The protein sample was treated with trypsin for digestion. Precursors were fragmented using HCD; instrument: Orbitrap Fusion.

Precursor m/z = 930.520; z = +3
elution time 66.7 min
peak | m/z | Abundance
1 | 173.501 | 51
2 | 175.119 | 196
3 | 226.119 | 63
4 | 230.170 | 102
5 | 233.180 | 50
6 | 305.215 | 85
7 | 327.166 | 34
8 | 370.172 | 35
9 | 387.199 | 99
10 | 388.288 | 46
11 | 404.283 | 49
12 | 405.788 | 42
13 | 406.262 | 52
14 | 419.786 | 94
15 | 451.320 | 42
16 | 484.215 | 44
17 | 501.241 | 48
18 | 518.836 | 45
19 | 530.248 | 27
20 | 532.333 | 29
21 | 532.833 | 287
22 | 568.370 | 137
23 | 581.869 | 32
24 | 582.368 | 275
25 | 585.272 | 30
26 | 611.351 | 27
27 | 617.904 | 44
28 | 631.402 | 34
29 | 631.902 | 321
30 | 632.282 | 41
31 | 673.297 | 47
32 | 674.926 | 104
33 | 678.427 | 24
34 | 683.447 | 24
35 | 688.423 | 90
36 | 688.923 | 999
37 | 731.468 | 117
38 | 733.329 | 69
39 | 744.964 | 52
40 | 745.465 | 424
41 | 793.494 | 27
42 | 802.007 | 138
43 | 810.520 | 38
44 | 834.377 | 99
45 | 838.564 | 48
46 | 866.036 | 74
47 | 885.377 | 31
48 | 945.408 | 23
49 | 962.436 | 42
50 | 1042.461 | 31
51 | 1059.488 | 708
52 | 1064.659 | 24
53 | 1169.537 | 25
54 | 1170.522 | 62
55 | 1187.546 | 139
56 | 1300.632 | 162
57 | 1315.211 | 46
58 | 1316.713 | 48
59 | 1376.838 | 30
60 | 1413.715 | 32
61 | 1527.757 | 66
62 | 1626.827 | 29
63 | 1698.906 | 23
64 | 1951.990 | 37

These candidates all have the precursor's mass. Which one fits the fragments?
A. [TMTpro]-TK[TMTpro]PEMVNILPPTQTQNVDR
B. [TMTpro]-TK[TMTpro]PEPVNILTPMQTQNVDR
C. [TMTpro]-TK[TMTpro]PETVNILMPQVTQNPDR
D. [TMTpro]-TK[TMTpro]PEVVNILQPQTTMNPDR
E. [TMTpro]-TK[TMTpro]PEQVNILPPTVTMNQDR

Candidate D, [TMTpro]-TK[TMTpro]PEVVNILQPQTTMNPDR. Matched fragment ions of the b and y series: 7 for A, 7 for B, 9 for C, 27 for D and 7 for E.

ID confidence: confident
Labelled peaks:
175.119,y1
387.199,y3
501.241,y4
632.282,y5
733.329,y6
834.377,y7
962.436,y8
1059.488,y9
530.248,y9^2
1187.546,y10
1300.632,y11
1413.715,y12
1527.757,y13
1626.827,y14
1951.990,y17
406.262,b1
838.564,b2
419.786,b2^2
1064.659,b4
532.833,b4^2
582.368,b5^2
631.902,b6^2
1376.838,b7
688.923,b7^2
745.465,b8^2
802.007,b9^2
866.036,b10^2
370.172,y3-NH3
484.215,y4-NH3
945.408,y8-NH3
1042.461,y9-NH3
1169.537,y10-H2O
1170.522,y10-NH3
585.272,y10-H2O^2
793.494,b9-NH3^2
226.119,internal QP
327.166,internal PQT
673.297,internal PQTTMN
305.215,intact tag